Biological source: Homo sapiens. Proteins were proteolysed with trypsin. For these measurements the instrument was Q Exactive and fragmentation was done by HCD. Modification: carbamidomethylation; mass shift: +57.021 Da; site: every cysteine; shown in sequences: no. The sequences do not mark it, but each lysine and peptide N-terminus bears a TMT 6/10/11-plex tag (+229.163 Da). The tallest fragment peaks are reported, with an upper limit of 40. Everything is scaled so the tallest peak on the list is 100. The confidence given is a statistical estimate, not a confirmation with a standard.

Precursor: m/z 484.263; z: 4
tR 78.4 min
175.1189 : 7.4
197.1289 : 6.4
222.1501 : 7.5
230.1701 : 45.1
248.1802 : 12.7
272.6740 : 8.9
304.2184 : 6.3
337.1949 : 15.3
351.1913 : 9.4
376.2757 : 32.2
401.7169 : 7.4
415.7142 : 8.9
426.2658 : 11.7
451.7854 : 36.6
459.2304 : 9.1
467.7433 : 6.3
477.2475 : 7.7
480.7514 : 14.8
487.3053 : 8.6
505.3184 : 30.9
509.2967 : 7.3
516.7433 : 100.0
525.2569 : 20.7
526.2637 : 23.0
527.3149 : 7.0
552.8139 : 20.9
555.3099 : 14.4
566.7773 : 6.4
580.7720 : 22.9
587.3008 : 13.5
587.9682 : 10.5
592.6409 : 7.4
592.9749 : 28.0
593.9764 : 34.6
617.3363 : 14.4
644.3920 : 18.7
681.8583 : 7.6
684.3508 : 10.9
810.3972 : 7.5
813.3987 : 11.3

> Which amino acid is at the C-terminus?
That is lysine (K).

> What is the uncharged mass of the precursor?
1933.023 Da, i.e. (m/z − 1.00728) × 4.

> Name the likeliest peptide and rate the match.
GREEESDQIREK (prob. 99%)

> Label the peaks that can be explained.
b7^2+ at 516.7433, whole tag at 230.1701, y5^2+ at 451.7854, y1 at 376.2757, y2 at 505.3184, b8^2+ at 580.7720, y7^2+ at 552.8139, y3-17 at 644.3920, b3-17 at 555.3099, y8^2+ at 617.3363, b2-17 at 426.2658, b5-17 at 813.3987, b4-17 at 684.3508, b4^2+ at 351.1913, b6^2+ at 459.2304, b5^2+ at 415.7142, y2-18 at 487.3053, b10^3+ at 477.2475, y9^2+ at 681.8583, b2^2+ at 222.1501, y6^2+ at 509.2967

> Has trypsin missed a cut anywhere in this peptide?
Cleavage did not occur after R2 and R10; the total is 2.

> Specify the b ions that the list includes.
b2, b4, b5, b6, b7, b8 and b10.

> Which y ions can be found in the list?
y1, y2, y5, y6, y7, y8 and y9.

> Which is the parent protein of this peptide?
Pre-mRNA-splicing factor ATP-dependent RNA helicase PRP16 (DHX38, Q92620), residues 989 to 1000.